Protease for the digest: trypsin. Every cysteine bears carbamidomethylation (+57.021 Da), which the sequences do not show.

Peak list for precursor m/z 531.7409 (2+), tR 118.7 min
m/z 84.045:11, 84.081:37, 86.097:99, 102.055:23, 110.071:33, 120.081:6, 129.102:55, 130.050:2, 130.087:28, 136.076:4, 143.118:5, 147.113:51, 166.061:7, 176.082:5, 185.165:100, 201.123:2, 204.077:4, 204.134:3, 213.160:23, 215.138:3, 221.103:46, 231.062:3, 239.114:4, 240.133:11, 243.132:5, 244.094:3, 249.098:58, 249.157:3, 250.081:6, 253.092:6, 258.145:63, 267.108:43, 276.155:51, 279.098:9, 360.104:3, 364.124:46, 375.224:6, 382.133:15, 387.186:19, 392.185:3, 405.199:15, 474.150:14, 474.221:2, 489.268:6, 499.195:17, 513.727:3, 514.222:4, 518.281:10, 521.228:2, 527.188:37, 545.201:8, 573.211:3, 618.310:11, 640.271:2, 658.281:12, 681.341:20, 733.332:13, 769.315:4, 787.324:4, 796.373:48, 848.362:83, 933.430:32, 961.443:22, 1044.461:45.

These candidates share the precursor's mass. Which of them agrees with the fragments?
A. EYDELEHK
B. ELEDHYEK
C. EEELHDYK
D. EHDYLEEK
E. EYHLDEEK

D fits best. Matched b and y ions by option: 2 for A, 5 for B, 2 for C, 12 for D and 6 for E.

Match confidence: 99%
Interpreted peaks: 84.045 Imm-E-H2O; 84.081 Imm-K-NH3; 86.097 Imm-L/I; 102.055 a1; 110.071 Imm-H; 129.102 y1-H2O; 130.087 y1-NH3; 136.076 Imm-Y; 147.113 y1; 215.138 int. LE-CO; 239.114 a2; 243.132 int. LE; 249.098 b2-H2O; 253.092 int. HD; 258.145 y2-H2O; 267.108 b2; 276.155 y2; 279.098 int. DY; 364.124 b3-H2O; 382.133 b3; 387.186 y3-H2O; 405.199 y3; 518.281 y4; 521.228 int. DYLE; 527.188 b4-H2O; 545.201 b4; 640.271 b5-H2O; 658.281 b5; 681.341 y5; 769.315 b6-H2O; 787.324 b6; 796.373 y6; 933.430 y7
Probably co-isolated: VLDDENVEK (2+), giving 213.160 b2; 375.224 y3; 489.268 y4; 618.310 y5; 733.332 y6; 848.362 y7; 961.443 y8